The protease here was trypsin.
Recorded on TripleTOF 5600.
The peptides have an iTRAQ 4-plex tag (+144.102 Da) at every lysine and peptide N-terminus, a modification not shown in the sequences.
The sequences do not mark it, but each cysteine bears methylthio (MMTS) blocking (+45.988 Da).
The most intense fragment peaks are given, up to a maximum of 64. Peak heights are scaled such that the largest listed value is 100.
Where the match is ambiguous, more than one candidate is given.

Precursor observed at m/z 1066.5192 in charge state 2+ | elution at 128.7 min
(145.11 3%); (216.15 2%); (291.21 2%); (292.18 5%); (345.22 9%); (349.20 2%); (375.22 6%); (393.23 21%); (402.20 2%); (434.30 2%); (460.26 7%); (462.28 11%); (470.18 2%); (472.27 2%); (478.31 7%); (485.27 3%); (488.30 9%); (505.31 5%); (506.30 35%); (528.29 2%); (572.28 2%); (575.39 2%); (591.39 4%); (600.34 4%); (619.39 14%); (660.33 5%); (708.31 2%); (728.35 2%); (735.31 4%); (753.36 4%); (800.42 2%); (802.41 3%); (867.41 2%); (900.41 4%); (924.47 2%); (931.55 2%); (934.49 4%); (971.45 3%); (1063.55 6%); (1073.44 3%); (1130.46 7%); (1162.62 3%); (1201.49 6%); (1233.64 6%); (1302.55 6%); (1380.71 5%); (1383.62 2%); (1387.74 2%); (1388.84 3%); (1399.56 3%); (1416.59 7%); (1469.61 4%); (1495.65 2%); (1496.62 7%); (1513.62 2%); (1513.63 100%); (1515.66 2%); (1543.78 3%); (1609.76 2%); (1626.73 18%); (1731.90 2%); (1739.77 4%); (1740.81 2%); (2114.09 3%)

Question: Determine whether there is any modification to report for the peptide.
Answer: None.

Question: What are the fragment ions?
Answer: 345.22 -> y3 | 460.26 -> y4 | 660.33 -> y6 | 1073.44 -> y9 | 1130.46 -> y10 | 1201.49 -> y11 | 1302.55 -> y12 | 1416.59 -> y13 | 1513.63 -> y14 | 1626.73 -> y15 | 292.18 -> b1 | 393.23 -> b2 | 506.30 -> b3 | 619.39 -> b4 | 931.55 -> b7 | 1399.56 -> y13-NH3 | 1495.65 -> y14-H2O | 1496.62 -> y14-NH3 | 375.22 -> b2-H2O | 488.30 -> b3-H2O | 478.31 -> a3

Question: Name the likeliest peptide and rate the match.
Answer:
  FTILPNTAGCYTAEDAVR | 0.99
Looks chimeric with: AGESTYFAVEVQQSGLFR (2+), giving 971.45 -> b8 | 1063.55 -> y9 | 1162.62 -> y10 | 1543.78 -> y13